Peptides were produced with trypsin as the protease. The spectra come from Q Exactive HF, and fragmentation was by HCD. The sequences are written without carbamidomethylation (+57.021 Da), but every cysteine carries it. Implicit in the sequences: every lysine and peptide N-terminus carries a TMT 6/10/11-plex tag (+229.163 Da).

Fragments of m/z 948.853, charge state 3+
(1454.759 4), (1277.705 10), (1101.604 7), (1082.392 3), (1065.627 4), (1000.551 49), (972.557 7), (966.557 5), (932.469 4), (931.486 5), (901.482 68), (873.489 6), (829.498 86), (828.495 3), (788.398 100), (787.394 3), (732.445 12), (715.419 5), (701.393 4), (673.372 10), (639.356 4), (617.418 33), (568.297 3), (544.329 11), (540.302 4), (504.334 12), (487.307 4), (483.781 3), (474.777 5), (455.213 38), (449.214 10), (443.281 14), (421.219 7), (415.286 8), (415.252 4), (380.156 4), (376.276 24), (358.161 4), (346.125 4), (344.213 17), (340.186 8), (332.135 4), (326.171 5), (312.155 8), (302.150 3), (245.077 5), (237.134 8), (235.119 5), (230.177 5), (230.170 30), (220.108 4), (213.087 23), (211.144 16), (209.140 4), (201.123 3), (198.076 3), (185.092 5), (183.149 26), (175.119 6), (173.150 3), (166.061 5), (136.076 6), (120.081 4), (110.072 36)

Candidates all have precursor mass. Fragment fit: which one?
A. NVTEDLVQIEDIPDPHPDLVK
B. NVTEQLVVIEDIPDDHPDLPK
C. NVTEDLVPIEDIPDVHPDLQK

C

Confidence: secure, 99%
Fragment annotation: 376.276 is y1+; 504.334 is y2+; 617.418 is y3+; 732.445 is y4+; 829.498 is y5+; 415.252 is y5++; 966.557 is y6+; 483.781 is y6++; 1065.627 is y7+; 1277.705 is y9+; 639.356 is y9++; 344.213 is b1+; 443.281 is b2+; 544.329 is b3+; 673.372 is b4+; 788.398 is b5+; 901.482 is b6+; 1000.551 is b7+; 1454.759 is b11+; 487.307 is y2-NH3+; 715.419 is y4-NH3+; 474.777 is y6-H2O++; 415.286 is a2+; 873.489 is a6+; 972.557 is a7+; 183.149 is internal-PI-CO; 185.092 is internal-PD-CO; 201.123 is internal-VT; 209.140 is internal-VH-CO; 211.144 is internal-PI; 213.087 is internal-PD; 235.119 is internal-HP; 237.134 is internal-VH; 245.077 is internal-ED; 312.155 is internal-PDV; 326.171 is internal-DIP; 340.186 is internal-PIE; 346.125 is internal-TED; 358.161 is internal-EDL; 449.214 is internal-PDVH; 455.213 is internal-PIED; 568.297 is internal-PIEDI; 110.072 is imm. H; 230.170 is whole tag